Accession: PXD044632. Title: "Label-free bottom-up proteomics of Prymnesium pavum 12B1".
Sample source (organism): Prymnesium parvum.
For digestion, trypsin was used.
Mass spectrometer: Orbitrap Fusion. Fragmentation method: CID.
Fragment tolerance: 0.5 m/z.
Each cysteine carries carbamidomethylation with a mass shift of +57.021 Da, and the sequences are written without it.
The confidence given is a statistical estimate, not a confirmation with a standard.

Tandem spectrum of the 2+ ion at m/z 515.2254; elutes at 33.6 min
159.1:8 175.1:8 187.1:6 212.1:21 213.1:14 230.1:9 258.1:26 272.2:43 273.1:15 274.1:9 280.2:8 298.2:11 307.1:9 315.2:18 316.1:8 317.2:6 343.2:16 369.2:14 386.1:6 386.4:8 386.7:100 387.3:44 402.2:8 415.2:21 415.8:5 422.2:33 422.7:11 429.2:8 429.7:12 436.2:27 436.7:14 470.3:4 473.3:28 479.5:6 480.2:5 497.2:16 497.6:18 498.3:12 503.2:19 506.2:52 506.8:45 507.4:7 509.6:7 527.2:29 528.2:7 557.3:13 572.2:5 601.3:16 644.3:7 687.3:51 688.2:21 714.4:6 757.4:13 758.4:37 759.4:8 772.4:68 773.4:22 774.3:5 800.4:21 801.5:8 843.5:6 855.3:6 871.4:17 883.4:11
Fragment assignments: y(2) +CK (307.1) | y(3) +Y (470.3) | y(4) +G (527.2) | y(5) +C (687.3) | y(6) +L (800.4) | y(7) +A (871.4) | y(7)^2 (436.2) | b(2) +AS (159.1) | b(3) +A (230.1) | b(4) +L (343.2) | b(5) +C (503.2) | b(8) +GYC (883.4) | b(3)-18 (212.1) | a(4) (315.2) | a(8) (855.3) | precursor-18^2 (506.2) | y(4) 13C (528.2) | y(5) 13C (688.2) | y(6) 13C (801.5)
Putative IDs:
1. ASALCGYCK, probability 99%
Modified residues: only the fixed ones | Formula: C42H68N12O14S2 | Calculated mass: 1028.4419 Da | Precursor error: -5.5 ppm | Matched intensity: 31%